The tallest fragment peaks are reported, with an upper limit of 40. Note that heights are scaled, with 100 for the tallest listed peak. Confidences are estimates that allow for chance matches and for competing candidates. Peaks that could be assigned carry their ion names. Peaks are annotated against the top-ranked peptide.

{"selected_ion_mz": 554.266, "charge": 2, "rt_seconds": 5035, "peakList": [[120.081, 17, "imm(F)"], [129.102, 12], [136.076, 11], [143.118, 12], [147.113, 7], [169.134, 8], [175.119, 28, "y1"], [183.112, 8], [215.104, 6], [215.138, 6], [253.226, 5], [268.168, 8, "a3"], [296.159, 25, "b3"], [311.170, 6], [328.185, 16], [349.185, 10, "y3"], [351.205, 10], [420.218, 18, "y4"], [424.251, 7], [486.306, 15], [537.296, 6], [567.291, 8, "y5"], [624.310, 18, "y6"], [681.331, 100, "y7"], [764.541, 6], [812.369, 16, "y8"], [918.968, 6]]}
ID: (pyro)-QALMGGFASSR, probability 99%
Modifications: cyclisation to pyroglutamate on the N-terminus
Elemental formula: C47H74N14O15S
Matched intensity: 63%
Backbone bonds with an ion: 7 of 10
From protein: Tartronate semialdehyde reductase (garR, Q1LMW1)
Position in protein: 203-213
Species: Cupriavidus metallidurans
Stretches of unproven order: Q1-L3

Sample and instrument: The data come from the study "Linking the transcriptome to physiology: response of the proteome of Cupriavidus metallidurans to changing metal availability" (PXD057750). Organism(s): Cupriavidus metallidurans CH34. Sample details: medium: Tris-buffered mineral salt medium with sodium gluconate. The digesting enzyme was trypsin. MS instrument: Orbitrap Exploris 480 | fragmentation: HCD.